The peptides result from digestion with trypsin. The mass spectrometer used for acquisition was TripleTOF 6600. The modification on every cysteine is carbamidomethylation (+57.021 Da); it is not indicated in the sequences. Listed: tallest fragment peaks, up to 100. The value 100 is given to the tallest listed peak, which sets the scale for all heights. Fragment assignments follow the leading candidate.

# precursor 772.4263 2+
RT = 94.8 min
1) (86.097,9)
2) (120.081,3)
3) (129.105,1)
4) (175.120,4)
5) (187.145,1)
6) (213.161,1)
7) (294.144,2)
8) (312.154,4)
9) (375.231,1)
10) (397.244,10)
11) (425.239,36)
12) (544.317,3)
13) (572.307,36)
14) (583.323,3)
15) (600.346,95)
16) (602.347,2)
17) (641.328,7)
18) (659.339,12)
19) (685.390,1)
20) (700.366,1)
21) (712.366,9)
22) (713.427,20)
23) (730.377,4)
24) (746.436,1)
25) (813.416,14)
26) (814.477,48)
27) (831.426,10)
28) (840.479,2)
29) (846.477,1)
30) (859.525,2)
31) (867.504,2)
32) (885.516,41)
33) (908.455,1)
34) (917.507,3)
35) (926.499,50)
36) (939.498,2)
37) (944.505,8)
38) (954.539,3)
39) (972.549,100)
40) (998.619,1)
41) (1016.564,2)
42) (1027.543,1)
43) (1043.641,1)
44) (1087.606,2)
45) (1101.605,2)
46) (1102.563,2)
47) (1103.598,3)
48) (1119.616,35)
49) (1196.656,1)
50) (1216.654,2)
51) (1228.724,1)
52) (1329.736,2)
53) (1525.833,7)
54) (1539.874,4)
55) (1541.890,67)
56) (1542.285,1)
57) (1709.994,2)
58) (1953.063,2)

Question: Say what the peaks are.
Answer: imm. L/I 86.097 | imm. F 120.081 | y1 175.120 | VL internal 213.161 | b3-H2O 294.144 | b3 312.154 | y3 375.231 | a4 397.244 | b4 425.239 | b5 572.307 | y5-NH3 583.323 | y5 600.346 | b6-H2O 641.328 | b6 659.339 | b7-H2O 712.366 | y6 713.427 | b7 730.377 | b8-H2O 813.416 | y7 814.477 | b8 831.426 | y8-H2O 867.504 | y8 885.516 | b9-H2O 926.499 | b9 944.505 | y9-H2O 954.539 | y9 972.549 | y10-H2O 1101.605 | y10 1119.616

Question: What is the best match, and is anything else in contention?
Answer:
1) (pyro)-QTVLFSATLPQSIR	99%
Probably mixed in: AGAINAALLSASILGAK [z=2] - y8 746.436 | y9 859.525 | y11 1043.641 | y13 1228.724